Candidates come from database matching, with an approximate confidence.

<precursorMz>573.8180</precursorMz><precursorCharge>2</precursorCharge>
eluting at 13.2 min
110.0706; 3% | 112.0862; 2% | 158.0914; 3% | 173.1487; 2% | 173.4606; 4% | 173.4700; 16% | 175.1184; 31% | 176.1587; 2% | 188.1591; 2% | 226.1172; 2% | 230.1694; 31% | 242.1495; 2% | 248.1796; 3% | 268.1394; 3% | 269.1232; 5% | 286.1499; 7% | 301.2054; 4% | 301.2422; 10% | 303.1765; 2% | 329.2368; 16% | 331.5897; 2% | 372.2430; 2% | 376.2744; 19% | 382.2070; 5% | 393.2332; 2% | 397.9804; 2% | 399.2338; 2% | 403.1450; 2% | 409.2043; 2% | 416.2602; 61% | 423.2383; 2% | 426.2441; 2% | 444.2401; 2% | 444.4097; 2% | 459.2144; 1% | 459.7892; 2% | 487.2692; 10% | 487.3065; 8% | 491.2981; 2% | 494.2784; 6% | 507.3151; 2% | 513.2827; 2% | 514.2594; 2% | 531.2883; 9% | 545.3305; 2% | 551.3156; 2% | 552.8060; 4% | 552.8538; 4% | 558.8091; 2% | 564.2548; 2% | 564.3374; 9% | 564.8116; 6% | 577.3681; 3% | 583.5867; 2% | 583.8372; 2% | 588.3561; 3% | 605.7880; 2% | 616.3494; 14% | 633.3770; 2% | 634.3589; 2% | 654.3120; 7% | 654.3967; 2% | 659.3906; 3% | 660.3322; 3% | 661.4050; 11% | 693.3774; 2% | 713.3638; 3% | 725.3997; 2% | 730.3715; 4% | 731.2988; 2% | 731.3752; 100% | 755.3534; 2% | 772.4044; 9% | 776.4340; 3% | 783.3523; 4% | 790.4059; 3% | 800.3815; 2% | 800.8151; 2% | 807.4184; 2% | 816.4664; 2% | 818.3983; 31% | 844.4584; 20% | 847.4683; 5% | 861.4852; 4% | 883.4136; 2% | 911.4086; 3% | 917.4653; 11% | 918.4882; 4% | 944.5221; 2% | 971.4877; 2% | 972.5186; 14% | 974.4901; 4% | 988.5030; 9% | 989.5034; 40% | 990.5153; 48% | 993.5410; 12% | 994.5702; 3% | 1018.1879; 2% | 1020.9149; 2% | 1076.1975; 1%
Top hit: [TMT6plex]-VSAEDLQR
Confidence in the match: 0.95
Formula: C45[13C]4H84N13[15N]O17
Monoisotopic mass: 1145.6243 Da
Intensity explained: 52%
Cleavages seen: 6 of 7
Protein match: Uncharacterized protein (CTHT_0063150, G0SEB4)
Location: 285-292
Taxon: Chaetomium thermophilum
Peak identities: 175.12 [y1], 303.18 [y2], 416.26 [y3], 531.29 [y4], 660.33 [y5], 818.40 [y7], 329.24 [b1], 487.31 [b3], 616.35 [b4], 731.38 [b5], 844.46 [b6], 972.52 [b7], 158.09 [y1-NH3], 286.15 [y2-NH3], 399.23 [y3-NH3], 514.26 [y4-NH3], 800.38 [y7-H2O], 713.36 [b5-H2O], 301.24 [a1], 588.36 [a4], 816.47 [a6], 944.52 [a7], 564.81 [precursor-H2O++], 242.15 [LQ internal], 403.15 [SAED internal], 112.09 [R-NH3 immonium], 230.17 [tag ion]

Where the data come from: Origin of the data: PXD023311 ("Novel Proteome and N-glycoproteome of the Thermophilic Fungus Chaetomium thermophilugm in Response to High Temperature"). The sample material stems from Thermochaetoides thermophila. Recorded for this sample: strain: CGMCC 3.17990; material: mycelium; medium: CCM medium; time: 3 days growth; temperature: 30, 50 and 55 °C mixed in one TMT set; fraction: 8. Digestion: trypsin. Run on Q Exactive Plus, fragmented with HCD.